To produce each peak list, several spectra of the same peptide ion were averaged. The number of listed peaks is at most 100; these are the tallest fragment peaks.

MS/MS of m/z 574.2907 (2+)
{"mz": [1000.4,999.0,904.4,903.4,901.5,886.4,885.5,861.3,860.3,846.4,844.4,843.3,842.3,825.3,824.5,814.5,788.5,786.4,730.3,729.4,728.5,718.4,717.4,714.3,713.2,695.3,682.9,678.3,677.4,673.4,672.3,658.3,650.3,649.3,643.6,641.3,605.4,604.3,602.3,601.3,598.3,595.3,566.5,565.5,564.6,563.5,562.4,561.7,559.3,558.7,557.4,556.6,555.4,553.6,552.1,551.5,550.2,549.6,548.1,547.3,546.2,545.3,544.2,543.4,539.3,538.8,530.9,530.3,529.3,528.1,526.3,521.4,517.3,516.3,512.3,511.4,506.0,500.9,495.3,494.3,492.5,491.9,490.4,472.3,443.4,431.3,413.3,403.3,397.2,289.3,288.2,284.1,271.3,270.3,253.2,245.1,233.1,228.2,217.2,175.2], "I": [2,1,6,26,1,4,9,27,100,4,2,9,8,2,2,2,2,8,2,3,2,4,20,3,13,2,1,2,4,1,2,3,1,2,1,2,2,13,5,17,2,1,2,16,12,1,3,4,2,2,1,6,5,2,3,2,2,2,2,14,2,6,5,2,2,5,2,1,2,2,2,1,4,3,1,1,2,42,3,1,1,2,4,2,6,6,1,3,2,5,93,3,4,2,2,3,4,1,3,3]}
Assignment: FPGELNSDLR 99%
Modifications: none | Molecular formula: C50H78N14O17 | Share of listed intensity explained: 65% | Source protein: Tubulin beta chain (nda3, P05219) | Location: 242-251 | Protein's organism: Schizosaccharomyces pombe
Peak assignments: [(175.2, "y1"), (217.2, "a2"), (245.1, "b2"), (284.1, "b3-18"), (288.2, "y2"), (403.3, "y3"), (431.3, "b4"), (490.4, "y4"), (500.9, "y9(2+)"), (516.3, "a5"), (526.3, "b5-18"), (544.2, "b5"), (565.5, "precursor-18(2+)"), (604.3, "y5"), (605.4, "y5 iso1"), (658.3, "b6"), (717.4, "y6"), (718.4, "y6 iso1"), (842.3, "b8-18"), (843.3, "b8-17"), (844.4, "b8-17 iso1"), (846.4, "y7"), (860.3, "b8"), (861.3, "b8 iso1"), (885.5, "y8-18"), (903.4, "y8"), (904.4, "y8 iso1")]

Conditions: Sample organism: Schizosaccharomyces pombe. The technique used to fragment the peptides was CID. Fragments were measured at unit resolution, so match them within 0.5 m/z.